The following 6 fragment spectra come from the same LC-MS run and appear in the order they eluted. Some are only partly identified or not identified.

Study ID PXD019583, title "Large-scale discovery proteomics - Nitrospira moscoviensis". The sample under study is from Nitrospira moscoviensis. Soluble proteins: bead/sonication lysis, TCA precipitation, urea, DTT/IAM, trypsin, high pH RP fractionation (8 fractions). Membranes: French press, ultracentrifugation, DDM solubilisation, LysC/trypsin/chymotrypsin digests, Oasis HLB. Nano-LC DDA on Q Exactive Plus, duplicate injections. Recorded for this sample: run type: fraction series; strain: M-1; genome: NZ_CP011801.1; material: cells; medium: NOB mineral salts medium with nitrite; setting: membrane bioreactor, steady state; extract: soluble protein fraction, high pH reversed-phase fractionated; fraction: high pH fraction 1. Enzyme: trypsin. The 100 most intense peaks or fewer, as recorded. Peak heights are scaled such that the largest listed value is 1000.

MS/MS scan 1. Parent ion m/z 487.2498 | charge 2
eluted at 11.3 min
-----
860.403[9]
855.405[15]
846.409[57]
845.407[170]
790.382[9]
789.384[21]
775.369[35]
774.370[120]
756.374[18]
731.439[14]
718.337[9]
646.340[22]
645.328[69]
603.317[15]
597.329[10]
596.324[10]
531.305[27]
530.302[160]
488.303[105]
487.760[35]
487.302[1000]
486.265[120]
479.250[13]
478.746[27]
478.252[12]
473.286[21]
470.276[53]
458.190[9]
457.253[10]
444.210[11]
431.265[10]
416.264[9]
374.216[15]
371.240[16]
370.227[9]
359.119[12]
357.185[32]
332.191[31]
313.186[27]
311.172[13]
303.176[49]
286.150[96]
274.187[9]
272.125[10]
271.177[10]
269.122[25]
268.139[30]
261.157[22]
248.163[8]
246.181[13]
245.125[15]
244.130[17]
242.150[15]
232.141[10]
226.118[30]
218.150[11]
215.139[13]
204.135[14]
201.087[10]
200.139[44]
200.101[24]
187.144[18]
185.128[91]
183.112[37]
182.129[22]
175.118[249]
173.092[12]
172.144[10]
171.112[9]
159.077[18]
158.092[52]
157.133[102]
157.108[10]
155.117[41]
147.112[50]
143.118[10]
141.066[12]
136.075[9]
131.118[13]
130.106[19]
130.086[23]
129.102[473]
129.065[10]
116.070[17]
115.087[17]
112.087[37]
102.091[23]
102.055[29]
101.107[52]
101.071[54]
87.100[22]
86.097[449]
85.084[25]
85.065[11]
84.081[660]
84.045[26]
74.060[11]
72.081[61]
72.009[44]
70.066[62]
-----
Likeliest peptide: IAAN[Deamidated]GDVANK
Estimated probability: 90%
Next best: none found
Share of listed intensity explained: 39%
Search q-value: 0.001
Protein: Methylthioribose-1-phosphate isomerase (mtnA, A0A0K2GCA0)
Order not fixed by the main ion series: G5-D6
Identified fragments: imm(V) at 72.081 | imm(K-NH3) at 84.081 | imm(K-NH3)+i at 85.084 | imm(L/I) at 86.097 | imm(L/I)+i at 87.100 | imm(K) at 101.107 | y1-H2O at 129.102 | y1-NH3 at 130.086 | y1-H2O+i at 130.106 | y1 at 147.112 | a2 at 157.133 | b2 at 185.128 | y2-NH3 at 244.130 | y2 at 261.157 | internal GDV at 272.125 | y3 at 332.191 | internal AN[Deamidated]GD at 359.119 | y4 at 431.265 | parent-H2O^2 at 478.252 | parent-NH3^2 at 478.746 | parent-NH3^2+i at 479.250 | y6 at 603.317 | y7 at 718.337 | y8 at 789.384 | y8+i at 790.382 | y9 at 860.403

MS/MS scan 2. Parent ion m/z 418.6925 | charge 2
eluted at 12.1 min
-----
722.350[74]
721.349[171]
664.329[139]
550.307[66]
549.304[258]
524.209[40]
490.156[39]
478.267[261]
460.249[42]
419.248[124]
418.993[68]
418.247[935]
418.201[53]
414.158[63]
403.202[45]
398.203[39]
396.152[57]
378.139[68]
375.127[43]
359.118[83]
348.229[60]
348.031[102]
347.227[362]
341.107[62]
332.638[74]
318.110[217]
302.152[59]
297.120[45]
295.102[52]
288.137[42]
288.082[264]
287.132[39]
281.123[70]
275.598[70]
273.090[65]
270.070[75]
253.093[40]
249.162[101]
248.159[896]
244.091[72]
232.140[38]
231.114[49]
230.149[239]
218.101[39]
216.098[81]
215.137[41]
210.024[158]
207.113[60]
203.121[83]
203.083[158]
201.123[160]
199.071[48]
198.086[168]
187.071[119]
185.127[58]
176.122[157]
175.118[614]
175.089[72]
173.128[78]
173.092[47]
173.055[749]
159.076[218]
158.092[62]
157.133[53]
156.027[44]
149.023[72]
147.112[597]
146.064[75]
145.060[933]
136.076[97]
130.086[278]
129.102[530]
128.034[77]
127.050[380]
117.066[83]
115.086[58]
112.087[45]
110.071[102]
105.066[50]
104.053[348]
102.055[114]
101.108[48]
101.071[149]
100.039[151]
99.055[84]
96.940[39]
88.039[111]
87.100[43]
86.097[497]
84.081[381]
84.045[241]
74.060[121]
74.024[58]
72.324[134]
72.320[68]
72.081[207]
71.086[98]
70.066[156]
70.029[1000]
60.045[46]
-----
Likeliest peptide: N[Deamidated]GDAMVTK
Estimated probability: 99%
Next best: none found
Share of listed intensity explained: 54%
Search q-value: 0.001
Protein: Uncharacterized protein (NITMOv2_3600, A0A0K2GHA6)
Order not fixed by the main ion series: none
Identified fragments: imm(V) at 72.081 | imm(T) at 74.060 | imm(K-NH3) at 84.081 | a1 at 88.039 | imm(K) at 101.108 | imm(M) at 104.053 | y1-H2O at 129.102 | y1-NH3 at 130.086 | a2 at 145.060 | a2+i at 146.064 | y1 at 147.112 | b2-NH3 at 156.027 | internal DA-CO at 159.076 | b2 at 173.055 | internal VT-CO at 173.128 | internal AM-CO at 175.089 | internal DA at 187.071 | internal VT at 201.123 | internal AM at 203.083 | internal MV-CO at 203.121 | y2-H2O at 230.149 | internal MV at 231.114 | internal GDA at 244.091 | y2 at 248.159 | y2+i at 249.162 | b3-H2O at 270.070 | b3 at 288.082 | internal AMV at 302.152 | internal DAM at 318.110 | b4-H2O at 341.107 | y3 at 347.227 | y3+i at 348.229 | b4 at 359.118 | internal AMVT at 403.202 | y4 at 478.267 | b5 at 490.156 | y5 at 549.304 | y5+i at 550.307 | y6 at 664.329 | y7 at 721.349 | y7+i at 722.350

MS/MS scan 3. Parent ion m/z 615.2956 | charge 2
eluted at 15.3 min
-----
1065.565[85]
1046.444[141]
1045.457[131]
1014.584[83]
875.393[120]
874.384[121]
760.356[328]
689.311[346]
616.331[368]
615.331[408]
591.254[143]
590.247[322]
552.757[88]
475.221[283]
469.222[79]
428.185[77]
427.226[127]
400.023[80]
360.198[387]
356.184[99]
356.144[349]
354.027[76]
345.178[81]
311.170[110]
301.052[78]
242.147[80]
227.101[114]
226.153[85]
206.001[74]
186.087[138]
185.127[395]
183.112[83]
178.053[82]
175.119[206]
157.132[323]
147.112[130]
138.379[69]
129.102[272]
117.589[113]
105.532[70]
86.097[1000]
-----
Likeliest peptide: IAGNNAVDN[Deamidated]GQR
Estimated probability: 98%
Next best: none found
Share of listed intensity explained: 57%
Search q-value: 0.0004
Protein: Proteinase inhibitor I42 chagasin domain-containing protein (NITMOv2_4487, A0A0K2GIU6)
Order not fixed by the main ion series: I1-A2, G10-Q11
Identified fragments: imm(L/I) at 86.097 | a2 at 157.132 | y1 at 175.119 | b2 at 185.127 | internal NA at 186.087 | b3 at 242.147 | b4 at 356.184 | y3 at 360.198 | y4 at 475.221 | y5 at 590.247 | y5+i at 591.254 | y6 at 689.311 | y7 at 760.356 | y8 at 874.384 | y8+i at 875.393 | y10 at 1045.457

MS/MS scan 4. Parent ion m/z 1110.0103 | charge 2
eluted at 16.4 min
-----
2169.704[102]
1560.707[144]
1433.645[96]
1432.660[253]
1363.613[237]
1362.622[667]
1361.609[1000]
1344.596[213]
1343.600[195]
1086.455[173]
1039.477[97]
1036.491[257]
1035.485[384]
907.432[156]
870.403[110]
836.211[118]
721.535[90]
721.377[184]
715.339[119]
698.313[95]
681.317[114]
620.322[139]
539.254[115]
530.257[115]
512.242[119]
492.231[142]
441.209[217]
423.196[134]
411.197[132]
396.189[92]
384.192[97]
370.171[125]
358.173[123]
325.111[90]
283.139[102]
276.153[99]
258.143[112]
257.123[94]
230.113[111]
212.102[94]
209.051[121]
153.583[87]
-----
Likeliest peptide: AASATGAQGAAPGGN[Deamidated]GAGETKTDEK picked at isotope +1
Estimated probability: 90%
Next best: none found
Share of listed intensity explained: 74%
Protein: Chaperone protein DnaK (dnaK, A0A0K2GDF1)
Order not fixed by the main ion series: A1-S3, A4-A7, P12-N15, G16-A17, G18-E19, T22-D23, E24-K25
Identified fragments: b3-H2O at 212.102 | b3 at 230.113 | internal GAQ at 257.123 | y2-H2O at 258.143 | y2 at 276.153 | b4-H2O at 283.139 | internal TGAQ at 358.173 | b5-H2O at 384.192 | b6-H2O at 441.209 | y4 at 492.231 | b7-H2O at 512.242 | b7 at 530.257 | y5 at 620.322 | y14^2 at 681.317 | b9-NH3 at 698.313 | b9 at 715.339 | y6 at 721.377 | y8 at 907.432 | y10 at 1035.485 | y10+i at 1036.491 | y14-H2O at 1343.600 | y14-NH3 at 1344.596 | y14 at 1361.609 | y14+i at 1362.622 | y15 at 1432.660 | y17 at 1560.707

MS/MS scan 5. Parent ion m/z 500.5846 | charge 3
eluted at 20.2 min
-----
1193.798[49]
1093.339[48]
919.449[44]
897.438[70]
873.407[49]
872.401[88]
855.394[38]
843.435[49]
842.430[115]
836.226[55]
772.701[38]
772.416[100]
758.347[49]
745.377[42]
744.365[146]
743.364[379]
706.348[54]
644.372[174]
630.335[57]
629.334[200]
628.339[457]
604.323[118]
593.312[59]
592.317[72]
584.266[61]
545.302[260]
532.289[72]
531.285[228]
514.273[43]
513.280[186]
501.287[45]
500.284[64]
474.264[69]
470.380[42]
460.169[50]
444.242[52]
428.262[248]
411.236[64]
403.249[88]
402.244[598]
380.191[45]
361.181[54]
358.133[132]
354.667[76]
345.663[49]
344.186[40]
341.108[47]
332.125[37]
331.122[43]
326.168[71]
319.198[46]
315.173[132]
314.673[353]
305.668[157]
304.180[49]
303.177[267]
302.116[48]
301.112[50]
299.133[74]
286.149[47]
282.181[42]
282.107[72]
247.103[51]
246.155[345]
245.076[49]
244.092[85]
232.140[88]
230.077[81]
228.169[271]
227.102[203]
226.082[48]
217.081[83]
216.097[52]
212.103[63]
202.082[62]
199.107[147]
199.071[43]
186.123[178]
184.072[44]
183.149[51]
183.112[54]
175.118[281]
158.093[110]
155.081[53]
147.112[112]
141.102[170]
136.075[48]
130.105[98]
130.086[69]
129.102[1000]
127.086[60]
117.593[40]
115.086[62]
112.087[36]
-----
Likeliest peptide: [Carbamidomethyl]-KLNTDENPEVAGR
Estimated probability: 50%
Next best: K[Carbamidomethyl]LNTDENPEVAGR - 30%; something unlisted - 20%
These differ only in where the modification sits.
Identified fragments, taking the likeliest candidate: imm(R-NH3) at 112.087 | b2-H2O^2 at 141.102 | y1-NH3 at 158.093 | y1 at 175.118 | b1 at 186.123 | y2 at 232.140 | b2-NH3 at 282.181 | y3-NH3 at 286.149 | y3 at 303.177 | y3+i at 304.180 | y6-H2O^2 at 305.668 | y6^2 at 314.673 | y6^2+i at 315.173 | internal PEV at 326.168 | internal NTD at 331.122 | y4 at 402.244 | y4+i at 403.249 | y5-H2O at 513.280 | y5 at 531.285 | y5+i at 532.289 | y6 at 628.339 | b7 at 872.401 | b7+i at 873.407

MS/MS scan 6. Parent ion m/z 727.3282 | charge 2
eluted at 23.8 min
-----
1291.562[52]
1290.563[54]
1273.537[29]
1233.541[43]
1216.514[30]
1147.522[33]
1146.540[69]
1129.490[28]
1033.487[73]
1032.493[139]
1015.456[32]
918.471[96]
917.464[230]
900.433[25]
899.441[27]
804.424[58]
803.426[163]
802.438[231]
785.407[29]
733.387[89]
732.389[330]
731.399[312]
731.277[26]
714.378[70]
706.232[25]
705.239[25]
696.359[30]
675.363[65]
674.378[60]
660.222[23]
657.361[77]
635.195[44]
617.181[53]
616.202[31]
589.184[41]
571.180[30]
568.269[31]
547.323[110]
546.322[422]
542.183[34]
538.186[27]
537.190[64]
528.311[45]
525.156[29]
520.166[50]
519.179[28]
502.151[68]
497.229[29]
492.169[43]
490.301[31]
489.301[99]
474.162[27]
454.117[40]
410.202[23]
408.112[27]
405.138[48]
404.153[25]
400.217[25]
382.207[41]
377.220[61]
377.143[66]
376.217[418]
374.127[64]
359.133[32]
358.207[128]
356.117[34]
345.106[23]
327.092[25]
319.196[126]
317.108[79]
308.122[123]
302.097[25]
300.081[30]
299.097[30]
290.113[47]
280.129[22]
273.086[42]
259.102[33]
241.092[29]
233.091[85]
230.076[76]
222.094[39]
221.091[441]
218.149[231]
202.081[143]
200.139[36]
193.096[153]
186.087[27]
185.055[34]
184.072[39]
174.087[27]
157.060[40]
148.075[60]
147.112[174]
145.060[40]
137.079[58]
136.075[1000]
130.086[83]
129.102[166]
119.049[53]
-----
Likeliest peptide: YGSNDN[Deamidated]AGQGLGTAK
Estimated probability: 95%
Next best: none found
Share of listed intensity explained: 73%
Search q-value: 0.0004
Protein: Alginate export domain-containing protein (NITMOv2_4425, A0A0K2GIM6)
Order not fixed by the main ion series: Y1-G2
Identified fragments: y1-H2O at 129.102 | y1-NH3 at 130.086 | imm(Y) at 136.075 | imm(Y)+i at 137.079 | internal GS at 145.060 | y1 at 147.112 | internal SN-CO at 174.087 | internal SN-H2O at 184.072 | internal GQ at 186.087 | a2 at 193.096 | y2-H2O at 200.139 | internal SN at 202.081 | y2 at 218.149 | b2 at 221.091 | b2+i at 222.094 | internal ND at 230.076 | internal GSN-H2O at 241.092 | internal GSN at 259.102 | a3 at 280.129 | b3-H2O at 290.113 | internal SND-H2O at 299.097 | internal DN[Deamidated]A at 302.097 | b3 at 308.122 | internal SND at 317.108 | y3 at 319.196 | y4-H2O at 358.207 | internal GSND at 374.127 | y4 at 376.217 | y4+i at 377.220 | b4-H2O at 404.153 | b4-NH3 at 405.138 | y5 at 489.301 | y5+i at 490.301 | b5-H2O at 519.179 | b5-NH3 at 520.166 | y6-H2O at 528.311 | b5 at 537.190 | y6 at 546.322 | y6+i at 547.323 | b6-NH3 at 635.195 | y7 at 674.378 | b7-H2O at 705.239 | b7-NH3 at 706.232 | y8-NH3 at 714.378 | y8 at 731.399 | y9-NH3 at 785.407 | y9 at 802.438 | y10-NH3 at 900.433 | y10 at 917.464 | y10+i at 918.471 | y11-NH3 at 1015.456 | y11 at 1032.493 | y11+i at 1033.487 | y12 at 1146.540